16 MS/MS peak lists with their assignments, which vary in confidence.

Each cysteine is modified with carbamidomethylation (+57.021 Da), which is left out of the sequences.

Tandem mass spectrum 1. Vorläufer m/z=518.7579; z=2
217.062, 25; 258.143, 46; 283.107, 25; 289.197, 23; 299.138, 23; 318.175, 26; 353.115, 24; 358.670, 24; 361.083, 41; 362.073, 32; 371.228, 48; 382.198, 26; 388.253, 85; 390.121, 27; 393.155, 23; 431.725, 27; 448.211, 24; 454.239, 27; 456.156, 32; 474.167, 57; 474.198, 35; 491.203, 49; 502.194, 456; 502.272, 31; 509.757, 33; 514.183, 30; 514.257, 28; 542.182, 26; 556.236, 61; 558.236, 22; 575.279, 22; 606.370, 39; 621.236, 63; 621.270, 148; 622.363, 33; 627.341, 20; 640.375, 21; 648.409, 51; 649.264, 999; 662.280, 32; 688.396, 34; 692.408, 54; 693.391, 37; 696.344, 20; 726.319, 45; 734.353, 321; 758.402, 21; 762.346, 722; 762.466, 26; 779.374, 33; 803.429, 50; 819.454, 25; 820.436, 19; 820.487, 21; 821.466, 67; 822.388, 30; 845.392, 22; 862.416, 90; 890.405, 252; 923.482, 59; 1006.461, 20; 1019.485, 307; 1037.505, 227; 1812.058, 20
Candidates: {"M[+15.9949]S[-18.0106]DGLFLQK": 0.80, "M[+15.9949]SD[-18.0106]GLFLQK": 0.10}
Positional isomers that this scan does not fully resolve.
What each peak is (best match): y3 (388.253); y5 (648.409); b2 (217.062); b5 (502.194); b6 (649.264); b7 (762.346); b8 (890.405); y2-NH3 (258.143); y3-NH3 (371.228); y6-NH3 (688.396); y7-NH3 (803.429); a5 (474.198); a6 (621.270); a7 (734.353); precursor-H2O++ (509.757)

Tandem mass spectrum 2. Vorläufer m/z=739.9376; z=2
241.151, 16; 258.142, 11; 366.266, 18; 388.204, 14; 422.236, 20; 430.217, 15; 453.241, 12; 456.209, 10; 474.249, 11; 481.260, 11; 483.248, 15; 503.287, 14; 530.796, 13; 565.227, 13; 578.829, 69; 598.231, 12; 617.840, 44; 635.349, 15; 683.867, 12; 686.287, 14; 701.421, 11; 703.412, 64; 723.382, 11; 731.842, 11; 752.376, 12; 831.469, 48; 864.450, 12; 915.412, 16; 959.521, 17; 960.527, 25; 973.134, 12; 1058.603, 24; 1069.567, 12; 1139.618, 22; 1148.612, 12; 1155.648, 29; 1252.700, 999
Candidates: {"LLPPVQQSLNTLR": 0.99}
What each peak is: y4 (503.287); y6 (703.412); y7 (831.469); y8 (959.521); y9 (1058.603); y10 (1155.648); y11 (1252.700); y11-H2O++ (617.840)

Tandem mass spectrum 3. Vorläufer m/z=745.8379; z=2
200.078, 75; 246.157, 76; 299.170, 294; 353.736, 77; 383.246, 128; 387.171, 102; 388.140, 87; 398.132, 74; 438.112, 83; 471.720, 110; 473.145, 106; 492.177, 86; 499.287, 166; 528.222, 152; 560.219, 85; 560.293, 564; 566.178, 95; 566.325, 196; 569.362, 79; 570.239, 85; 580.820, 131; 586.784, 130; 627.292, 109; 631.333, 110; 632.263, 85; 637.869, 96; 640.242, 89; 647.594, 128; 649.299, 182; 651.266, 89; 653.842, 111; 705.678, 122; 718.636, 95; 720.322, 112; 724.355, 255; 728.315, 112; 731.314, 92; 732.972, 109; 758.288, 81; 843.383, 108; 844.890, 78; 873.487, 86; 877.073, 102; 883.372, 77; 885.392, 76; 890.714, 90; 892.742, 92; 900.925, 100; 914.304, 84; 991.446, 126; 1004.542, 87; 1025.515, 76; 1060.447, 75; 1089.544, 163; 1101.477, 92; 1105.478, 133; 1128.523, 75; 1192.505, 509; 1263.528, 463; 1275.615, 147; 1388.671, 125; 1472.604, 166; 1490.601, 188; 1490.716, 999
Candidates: {"INASDDEWWQAR": 0.55}
What each peak is: y2 (246.157); y4 (560.293); y8 (1105.478); y9 (1192.505); y10 (1263.528); y10++ (632.263); b3 (299.170)

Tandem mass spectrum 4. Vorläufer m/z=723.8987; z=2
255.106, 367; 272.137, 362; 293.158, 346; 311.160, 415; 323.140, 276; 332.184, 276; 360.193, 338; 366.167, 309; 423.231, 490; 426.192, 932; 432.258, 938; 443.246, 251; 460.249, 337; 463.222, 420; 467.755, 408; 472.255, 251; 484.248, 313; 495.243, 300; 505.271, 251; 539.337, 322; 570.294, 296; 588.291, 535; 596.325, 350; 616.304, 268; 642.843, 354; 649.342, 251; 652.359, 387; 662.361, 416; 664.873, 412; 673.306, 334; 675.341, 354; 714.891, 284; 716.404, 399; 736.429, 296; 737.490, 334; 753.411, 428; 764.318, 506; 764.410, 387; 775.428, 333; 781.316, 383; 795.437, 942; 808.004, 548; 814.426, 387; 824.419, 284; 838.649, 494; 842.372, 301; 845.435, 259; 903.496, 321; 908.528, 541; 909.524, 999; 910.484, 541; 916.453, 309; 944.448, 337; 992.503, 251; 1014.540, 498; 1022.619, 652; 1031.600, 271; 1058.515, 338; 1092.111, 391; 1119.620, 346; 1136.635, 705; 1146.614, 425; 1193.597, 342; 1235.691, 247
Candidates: {"NPVDILTYVVWK": 0.99}
What each peak is: y3 (432.258); y6 (795.437); y7 (908.528); y9 (1136.635); y10 (1235.691); b4 (426.192); b6 (652.359); b7 (753.411); y9-NH3 (1119.620); b3-H2O (293.158); precursor-H2O++ (714.891); DILT internal (443.246)

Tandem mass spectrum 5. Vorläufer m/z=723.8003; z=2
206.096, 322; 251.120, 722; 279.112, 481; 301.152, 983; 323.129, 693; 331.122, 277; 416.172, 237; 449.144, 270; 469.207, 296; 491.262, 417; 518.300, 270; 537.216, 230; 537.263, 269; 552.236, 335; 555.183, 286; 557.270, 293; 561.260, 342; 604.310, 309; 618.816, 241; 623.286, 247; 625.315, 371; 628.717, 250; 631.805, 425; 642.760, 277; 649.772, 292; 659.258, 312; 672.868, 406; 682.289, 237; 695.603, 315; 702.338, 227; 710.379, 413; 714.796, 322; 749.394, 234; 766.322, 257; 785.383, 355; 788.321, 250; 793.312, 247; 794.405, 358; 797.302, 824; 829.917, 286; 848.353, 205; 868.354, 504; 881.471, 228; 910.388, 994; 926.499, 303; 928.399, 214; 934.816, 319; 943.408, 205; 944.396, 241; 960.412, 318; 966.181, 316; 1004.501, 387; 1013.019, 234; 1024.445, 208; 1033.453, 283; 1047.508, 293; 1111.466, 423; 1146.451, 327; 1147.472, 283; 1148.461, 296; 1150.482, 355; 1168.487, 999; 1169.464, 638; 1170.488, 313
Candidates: {"MFGSNLDLMDPGQ and a sodium ion in place of a proton (+21.982 Da), position not fixed by the fragments": 0.90}
What each peak is: y3 (301.152); y4 (416.172); y7 (797.302); y8 (910.388); y9 (1024.445); y10 (1111.466); y11 (1168.487); b2 (279.112); b5 (537.216); b10 (1146.451); y11-H2O (1150.482); a2 (251.120); precursor-H2O++ (714.796)

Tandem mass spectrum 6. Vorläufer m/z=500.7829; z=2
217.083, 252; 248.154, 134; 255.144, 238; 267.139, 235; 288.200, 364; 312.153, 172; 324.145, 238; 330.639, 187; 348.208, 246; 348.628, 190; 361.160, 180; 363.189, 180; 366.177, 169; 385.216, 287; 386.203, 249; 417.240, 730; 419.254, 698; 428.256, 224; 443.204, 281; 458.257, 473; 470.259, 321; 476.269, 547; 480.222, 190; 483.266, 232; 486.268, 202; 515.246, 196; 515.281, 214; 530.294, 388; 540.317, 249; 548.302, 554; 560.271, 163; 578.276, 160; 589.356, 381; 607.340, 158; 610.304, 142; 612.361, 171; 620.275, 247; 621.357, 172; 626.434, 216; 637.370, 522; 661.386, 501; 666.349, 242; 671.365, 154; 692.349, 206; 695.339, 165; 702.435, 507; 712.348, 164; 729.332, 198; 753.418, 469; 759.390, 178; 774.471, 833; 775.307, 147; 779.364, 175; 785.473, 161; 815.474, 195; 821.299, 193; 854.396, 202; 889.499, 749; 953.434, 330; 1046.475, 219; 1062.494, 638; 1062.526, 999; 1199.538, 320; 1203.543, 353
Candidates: {"TNT[-18.0106]LLLDTK": 0.35, "T[-18.0106]NTLLLDTK": 0.05}
Positional isomers that this scan does not fully resolve.
What each peak is (best match): y3 (363.189); y4 (476.269); y5 (589.356); y6 (702.435); y7 (785.473); b7 (753.418); y4-H2O (458.257); b6-NH3 (621.357)

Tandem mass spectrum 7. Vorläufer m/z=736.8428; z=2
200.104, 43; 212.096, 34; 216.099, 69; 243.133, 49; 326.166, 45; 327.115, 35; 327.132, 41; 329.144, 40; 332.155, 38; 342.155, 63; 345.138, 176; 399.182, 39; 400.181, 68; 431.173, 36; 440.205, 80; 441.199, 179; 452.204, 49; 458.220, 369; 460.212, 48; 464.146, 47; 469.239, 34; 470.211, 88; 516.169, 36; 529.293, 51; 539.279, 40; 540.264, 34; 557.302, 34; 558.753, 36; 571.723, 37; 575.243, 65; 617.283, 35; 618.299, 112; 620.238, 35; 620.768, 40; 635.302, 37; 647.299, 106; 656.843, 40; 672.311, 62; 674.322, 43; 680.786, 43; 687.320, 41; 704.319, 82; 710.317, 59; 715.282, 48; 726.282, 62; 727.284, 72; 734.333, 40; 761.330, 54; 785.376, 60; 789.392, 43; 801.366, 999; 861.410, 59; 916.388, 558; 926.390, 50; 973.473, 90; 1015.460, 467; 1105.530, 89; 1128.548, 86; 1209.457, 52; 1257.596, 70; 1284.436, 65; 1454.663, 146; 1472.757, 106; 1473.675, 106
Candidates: {"NTELVDPSFQWH": 0.99}
What each peak is: y2 (342.155); y3 (470.211); y4 (617.283); y5 (704.319); y6 (801.366); y7 (916.388); y8 (1015.460); y9 (1128.548); y10 (1257.596); b2 (216.099); b3 (345.138); b4 (458.220); b5 (557.302); b6 (672.311); y3-H2O (452.204); b3-H2O (327.132); b4-NH3 (441.199); b5-H2O (539.279); b5-NH3 (540.264); a5 (529.293); EL internal (243.133)

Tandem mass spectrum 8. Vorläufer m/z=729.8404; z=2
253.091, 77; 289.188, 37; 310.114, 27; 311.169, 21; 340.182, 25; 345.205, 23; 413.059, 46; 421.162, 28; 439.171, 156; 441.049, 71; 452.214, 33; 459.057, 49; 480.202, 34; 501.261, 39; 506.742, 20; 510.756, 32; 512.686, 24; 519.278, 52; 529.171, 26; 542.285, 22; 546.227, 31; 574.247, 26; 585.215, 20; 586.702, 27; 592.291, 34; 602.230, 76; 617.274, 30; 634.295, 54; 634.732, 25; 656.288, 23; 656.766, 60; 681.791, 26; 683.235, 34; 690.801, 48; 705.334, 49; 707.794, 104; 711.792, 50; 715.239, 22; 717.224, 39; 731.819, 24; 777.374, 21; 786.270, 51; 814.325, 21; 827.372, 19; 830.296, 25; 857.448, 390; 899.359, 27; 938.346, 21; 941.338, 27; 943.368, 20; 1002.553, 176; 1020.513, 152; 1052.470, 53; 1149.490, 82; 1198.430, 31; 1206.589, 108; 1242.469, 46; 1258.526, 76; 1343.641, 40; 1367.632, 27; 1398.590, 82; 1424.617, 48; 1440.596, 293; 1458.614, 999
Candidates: {"DHWYPQDLQTR": 0.60}
What each peak is: y7 (857.448); y8 (1020.513); y8++ (510.756); y9 (1206.589); y10 (1343.641); b2 (253.091); b3 (439.171); b4 (602.230); b3-H2O (421.162)

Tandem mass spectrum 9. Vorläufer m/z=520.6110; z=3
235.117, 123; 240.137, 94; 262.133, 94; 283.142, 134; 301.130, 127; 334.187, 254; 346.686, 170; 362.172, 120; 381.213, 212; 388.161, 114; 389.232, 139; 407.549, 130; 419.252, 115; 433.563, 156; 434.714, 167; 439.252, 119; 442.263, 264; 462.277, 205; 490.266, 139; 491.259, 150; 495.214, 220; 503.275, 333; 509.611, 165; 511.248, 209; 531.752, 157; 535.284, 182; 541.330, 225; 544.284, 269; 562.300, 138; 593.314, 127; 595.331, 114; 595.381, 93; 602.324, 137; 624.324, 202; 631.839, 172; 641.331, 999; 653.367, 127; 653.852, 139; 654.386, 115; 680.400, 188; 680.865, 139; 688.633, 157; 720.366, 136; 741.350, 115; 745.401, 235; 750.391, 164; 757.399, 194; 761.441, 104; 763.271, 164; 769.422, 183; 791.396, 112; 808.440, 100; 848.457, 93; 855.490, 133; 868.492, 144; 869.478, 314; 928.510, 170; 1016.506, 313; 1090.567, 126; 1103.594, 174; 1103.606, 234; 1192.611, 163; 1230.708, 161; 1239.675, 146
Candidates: {"AEEKPHVKPYFSK": 0.99}
What each peak is: y3 (381.213); y4 (544.284); y5 (641.331); y6 (769.422); y7 (868.492); y8++ (503.275); y10 (1230.708); b7 (791.396); PHV internal (334.187)

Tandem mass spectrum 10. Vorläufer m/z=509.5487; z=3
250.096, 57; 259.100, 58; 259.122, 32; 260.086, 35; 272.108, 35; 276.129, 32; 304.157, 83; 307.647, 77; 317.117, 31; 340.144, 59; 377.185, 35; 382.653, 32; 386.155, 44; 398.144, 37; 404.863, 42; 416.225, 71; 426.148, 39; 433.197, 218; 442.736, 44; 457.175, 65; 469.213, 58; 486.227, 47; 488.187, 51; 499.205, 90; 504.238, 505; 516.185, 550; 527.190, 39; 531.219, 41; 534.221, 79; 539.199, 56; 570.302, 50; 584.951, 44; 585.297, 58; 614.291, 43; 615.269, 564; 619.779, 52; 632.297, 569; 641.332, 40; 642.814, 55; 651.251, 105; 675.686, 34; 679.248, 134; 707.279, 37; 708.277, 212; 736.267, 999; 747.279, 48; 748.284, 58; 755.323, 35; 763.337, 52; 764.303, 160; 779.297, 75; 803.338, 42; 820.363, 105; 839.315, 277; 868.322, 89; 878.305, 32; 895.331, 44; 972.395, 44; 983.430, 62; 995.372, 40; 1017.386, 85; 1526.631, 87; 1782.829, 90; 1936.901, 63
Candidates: {"M[+15.9949]RE[-18.0106]EYGMQAEER": 0.60, "M[+15.9949]REE[-18.0106]YGMQAEER": 0.25}
Positional isomers that this scan does not fully resolve.
What each peak is (best match): y2 (304.157); y3 (433.197); y4 (504.238); y5 (632.297); y6 (763.337); y7 (820.363); y8 (983.430); b5 (707.279); b6 (764.303); b6++ (382.653); b7 (895.331); y4-H2O (486.227); y5-H2O (614.291); y5-NH3 (615.269); y5-H2O++ (307.647); y7-NH3 (803.338); b3-NH3 (398.144); b4-NH3 (527.190); b6-NH3 (747.279); b7-NH3 (878.305); b9-NH3++ (539.199); precursor (1526.631)

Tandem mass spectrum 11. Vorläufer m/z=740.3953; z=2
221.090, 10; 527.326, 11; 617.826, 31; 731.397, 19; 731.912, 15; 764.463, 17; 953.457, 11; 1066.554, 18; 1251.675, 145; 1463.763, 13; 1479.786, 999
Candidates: {"VEPASESPRPALAR": 0.60}
What each peak is: y5 (527.326); y12 (1251.675); b9 (953.457); b12++ (617.826); y10-NH3 (1066.554); precursor-H2O++ (731.397); precursor (1479.786)

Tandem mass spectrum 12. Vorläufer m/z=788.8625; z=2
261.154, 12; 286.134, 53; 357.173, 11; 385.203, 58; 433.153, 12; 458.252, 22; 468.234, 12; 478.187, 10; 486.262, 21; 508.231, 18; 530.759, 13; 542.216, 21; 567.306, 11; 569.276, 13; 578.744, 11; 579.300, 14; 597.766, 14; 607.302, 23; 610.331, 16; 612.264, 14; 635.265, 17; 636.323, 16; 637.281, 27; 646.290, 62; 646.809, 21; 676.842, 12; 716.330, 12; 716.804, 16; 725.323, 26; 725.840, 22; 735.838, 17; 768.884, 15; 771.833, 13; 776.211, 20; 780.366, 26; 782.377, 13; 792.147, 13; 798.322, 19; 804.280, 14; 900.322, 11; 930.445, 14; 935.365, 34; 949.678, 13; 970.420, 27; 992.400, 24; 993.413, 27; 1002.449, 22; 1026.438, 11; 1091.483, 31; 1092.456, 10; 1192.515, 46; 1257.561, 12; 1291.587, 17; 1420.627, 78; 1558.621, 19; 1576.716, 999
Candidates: {"GVEVTVGHEQEEGGK plus a sodium ion in place of a proton (+21.982 Da), site not determined": 0.90}
What each peak is: y3 (261.154); y7 (798.322); y8 (935.365); y9 (992.400); y10 (1091.483); y11 (1192.515); y12 (1291.587); y12++ (646.290); y13 (1420.627); b3 (286.134); b4 (385.203); b5 (486.262); b9 (930.445); y12-H2O++ (637.281); b6-H2O (567.306); precursor-NH3++ (780.366); precursor (1576.716)

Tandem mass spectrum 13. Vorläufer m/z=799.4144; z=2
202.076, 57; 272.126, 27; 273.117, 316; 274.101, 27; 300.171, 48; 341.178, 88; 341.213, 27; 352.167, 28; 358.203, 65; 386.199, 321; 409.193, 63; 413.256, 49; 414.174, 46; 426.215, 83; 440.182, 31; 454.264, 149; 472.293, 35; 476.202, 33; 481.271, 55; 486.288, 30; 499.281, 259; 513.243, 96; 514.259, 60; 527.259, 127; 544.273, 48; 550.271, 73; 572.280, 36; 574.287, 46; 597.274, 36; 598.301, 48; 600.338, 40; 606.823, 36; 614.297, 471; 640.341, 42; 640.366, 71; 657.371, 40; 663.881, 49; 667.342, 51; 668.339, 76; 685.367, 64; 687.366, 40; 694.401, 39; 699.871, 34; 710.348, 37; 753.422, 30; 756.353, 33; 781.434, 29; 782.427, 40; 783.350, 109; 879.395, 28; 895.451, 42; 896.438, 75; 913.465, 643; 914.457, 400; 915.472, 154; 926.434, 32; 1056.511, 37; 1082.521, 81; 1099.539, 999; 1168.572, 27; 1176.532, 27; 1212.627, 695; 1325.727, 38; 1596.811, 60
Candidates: {"SNAILWLWTSHNR": 0.99}
What each peak is: y3 (426.215); y4 (513.243); y5 (614.297); y7 (913.465); y8 (1099.539); y8++ (550.271); y9 (1212.627); y9++ (606.823); y10 (1325.727); b3 (273.117); b4 (386.199); b5 (499.281); b6 (685.367); y3-NH3 (409.193); y5-NH3 (597.274); y6-NH3 (783.350); y7-H2O (895.451); y7-NH3 (896.438); y8-NH3 (1082.521); y9-NH3++ (598.301); b5-H2O (481.271); b6-H2O (667.342); b6-NH3 (668.339); b7-NH3 (781.434); a6 (657.371); LW internal (300.171); ILW internal (413.256)

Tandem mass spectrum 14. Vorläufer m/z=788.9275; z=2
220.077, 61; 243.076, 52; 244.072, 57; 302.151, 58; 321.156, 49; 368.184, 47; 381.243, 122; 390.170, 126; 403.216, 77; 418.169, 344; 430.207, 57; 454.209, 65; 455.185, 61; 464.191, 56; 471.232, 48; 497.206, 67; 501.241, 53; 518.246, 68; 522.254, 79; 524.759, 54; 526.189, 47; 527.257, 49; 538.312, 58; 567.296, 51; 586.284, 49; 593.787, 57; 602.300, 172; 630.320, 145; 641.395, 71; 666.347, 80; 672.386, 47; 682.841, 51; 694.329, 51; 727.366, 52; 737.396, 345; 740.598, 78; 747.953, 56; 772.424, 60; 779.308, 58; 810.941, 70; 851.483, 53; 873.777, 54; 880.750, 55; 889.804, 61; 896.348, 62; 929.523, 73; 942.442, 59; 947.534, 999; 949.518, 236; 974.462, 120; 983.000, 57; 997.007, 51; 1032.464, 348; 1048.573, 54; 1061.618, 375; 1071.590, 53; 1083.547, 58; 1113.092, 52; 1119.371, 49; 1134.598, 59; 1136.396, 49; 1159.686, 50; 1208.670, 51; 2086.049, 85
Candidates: {"SAGW[+15.9949]VIPIGLLFCK": 0.35}
What each peak is: y3 (454.209); y4 (567.296); y6 (737.396); y8 (947.534); y10 (1159.686); b4 (418.169); b6 (630.320); AGW[+15.9949]V internal (430.207); PIGLLF internal (641.395)

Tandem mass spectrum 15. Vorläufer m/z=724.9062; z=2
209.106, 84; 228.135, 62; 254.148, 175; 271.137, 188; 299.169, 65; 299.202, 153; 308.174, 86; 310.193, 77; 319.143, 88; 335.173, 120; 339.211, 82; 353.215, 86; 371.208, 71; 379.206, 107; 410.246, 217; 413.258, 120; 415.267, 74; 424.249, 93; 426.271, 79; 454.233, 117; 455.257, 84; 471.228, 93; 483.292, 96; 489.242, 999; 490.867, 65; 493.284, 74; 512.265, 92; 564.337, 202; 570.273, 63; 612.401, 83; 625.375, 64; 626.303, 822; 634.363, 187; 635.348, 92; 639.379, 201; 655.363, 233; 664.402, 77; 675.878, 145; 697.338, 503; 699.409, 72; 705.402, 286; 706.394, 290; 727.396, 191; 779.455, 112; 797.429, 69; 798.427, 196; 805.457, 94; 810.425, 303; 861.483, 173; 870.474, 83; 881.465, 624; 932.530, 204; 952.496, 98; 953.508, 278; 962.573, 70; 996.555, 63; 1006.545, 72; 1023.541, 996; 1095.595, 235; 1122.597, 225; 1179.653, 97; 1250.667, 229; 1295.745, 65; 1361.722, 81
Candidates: {"AALVAAAALAAAEPAPA": 0.55}
What each peak is: y7 (626.303); y8 (697.338); y9 (810.425); y10 (881.465); y11 (952.496); y12 (1023.541); b5 (426.271); b8 (639.379)

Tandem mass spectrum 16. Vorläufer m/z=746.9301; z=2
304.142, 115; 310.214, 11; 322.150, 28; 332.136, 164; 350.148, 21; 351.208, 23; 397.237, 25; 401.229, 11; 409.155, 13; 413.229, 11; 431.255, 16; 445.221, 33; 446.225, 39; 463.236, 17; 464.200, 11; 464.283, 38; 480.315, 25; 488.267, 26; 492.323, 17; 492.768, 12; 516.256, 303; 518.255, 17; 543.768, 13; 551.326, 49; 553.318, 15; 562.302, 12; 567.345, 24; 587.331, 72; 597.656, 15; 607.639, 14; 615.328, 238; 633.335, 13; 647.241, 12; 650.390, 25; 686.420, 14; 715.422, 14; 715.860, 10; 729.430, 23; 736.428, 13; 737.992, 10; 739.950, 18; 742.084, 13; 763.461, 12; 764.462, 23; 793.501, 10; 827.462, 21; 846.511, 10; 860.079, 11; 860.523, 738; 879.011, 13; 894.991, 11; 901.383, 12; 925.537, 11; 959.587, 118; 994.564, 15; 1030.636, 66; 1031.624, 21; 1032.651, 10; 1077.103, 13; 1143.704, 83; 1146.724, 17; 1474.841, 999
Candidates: {"W[+15.9949]FLAVPLVSLGFK": 0.75}
What each peak is: y3 (351.208); y4 (464.283); y5 (551.326); y6 (650.390); y7 (763.461); y8 (860.523); y9 (959.587); y10 (1030.636); y11 (1143.704); b2 (350.148); b3 (463.236); b5 (633.335); b2-H2O (332.136); b3-H2O (445.221); b4-H2O (516.256); b5-H2O (615.328); a2 (322.150); VPL internal (310.214); PLVSLG internal (567.345)

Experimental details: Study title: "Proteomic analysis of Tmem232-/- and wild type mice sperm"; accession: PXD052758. The material is from Mus musculus. The study asks how loss of the transmembrane protein TMEM232 causes immotile, malformed sperm and male infertility in mice. Sperm from caudal epididymides of three Tmem232 knockout and three wild-type adult mice were compared by TMT-labelled quantitative proteomics. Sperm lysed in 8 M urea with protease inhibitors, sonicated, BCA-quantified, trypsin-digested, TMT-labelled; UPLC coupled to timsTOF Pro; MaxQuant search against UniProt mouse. The digesting enzyme was trypsin. Spectra from timsTOF Pro. Multiply charged fragments may be listed at their singly charged m/z, since the data were charge-deconvoluted.